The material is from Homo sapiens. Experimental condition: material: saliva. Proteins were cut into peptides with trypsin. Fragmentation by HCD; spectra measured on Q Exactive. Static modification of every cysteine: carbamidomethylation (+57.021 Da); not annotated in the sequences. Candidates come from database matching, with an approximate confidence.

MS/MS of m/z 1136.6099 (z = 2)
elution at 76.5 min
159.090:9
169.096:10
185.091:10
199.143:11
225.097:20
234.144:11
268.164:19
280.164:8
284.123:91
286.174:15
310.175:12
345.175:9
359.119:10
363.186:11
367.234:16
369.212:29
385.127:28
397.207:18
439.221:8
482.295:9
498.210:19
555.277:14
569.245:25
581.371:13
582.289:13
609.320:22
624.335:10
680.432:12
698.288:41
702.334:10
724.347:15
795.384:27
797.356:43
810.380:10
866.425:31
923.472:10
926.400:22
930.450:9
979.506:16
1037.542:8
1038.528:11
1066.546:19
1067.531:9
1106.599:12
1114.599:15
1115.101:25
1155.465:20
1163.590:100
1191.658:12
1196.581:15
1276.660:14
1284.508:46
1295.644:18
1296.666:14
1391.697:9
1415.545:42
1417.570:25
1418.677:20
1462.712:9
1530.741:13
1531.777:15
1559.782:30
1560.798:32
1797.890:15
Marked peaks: no ion series assigned
Likeliest peptide: no reliable match